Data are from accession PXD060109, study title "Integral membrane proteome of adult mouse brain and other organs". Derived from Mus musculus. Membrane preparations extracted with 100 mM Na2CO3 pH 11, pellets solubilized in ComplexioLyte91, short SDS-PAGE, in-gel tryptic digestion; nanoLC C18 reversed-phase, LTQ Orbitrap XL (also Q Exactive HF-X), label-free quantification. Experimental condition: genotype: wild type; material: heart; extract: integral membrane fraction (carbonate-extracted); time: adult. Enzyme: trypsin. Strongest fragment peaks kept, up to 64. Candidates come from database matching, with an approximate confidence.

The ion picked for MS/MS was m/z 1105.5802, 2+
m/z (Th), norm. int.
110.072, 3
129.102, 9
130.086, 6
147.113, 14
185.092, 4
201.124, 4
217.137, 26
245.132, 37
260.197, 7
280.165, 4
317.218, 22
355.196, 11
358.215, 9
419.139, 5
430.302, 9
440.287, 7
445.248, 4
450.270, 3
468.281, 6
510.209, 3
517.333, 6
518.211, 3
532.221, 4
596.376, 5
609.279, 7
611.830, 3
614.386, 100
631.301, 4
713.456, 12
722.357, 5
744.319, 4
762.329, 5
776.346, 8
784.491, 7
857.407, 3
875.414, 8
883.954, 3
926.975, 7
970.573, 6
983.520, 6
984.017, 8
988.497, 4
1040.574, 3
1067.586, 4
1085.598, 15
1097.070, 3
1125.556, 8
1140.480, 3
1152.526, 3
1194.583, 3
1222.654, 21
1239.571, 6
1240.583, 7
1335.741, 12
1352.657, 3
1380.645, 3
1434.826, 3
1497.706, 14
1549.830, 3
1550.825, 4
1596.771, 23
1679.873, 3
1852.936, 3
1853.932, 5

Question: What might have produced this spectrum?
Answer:
1. MLISSEDVLHS[Formyl]WAVPSLGLK (strong)

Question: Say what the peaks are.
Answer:
614.386: y6
245.132: b2
217.137: a2
1596.771: b14
317.218: y3
1222.654: y11
1085.598: y10
147.113: y1
1497.706: b13
1335.741: y12
713.456: y7
355.196: internal AVPS
129.102: y1-H2O
430.302: y4
358.215: b3
776.346: b7
1125.556: b10
984.017: y18^2+ isotope
875.414: b8
926.975: y17^2+
1240.583: b11
784.491: y8
260.197: y2
468.281: internal PSLGL
970.573: y9
130.086: y1-NH3
983.520: y18^2+
517.333: y5
419.139: internal SSED
596.376: y6-H2O
1853.932: y17 isotope
445.248: b4
185.092: internal PS
1550.825: y14 isotope
201.124: internal IS
988.497: b9
1067.586: y10-H2O
1852.936: y17
510.209: internal HS[Formyl]WA
611.830: y11^2+
857.407: b8-H2O
110.072: Imm-H
1549.830: y14
1097.070: prec-NH3^2+

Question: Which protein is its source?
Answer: Cytochrome c oxidase subunit 2 (Mtco2, P00405), residues 152 to 171 (other genes whose proteins hold it: 1).

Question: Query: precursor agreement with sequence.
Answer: Calc. m/z 1105.5799, error +0.3 ppm.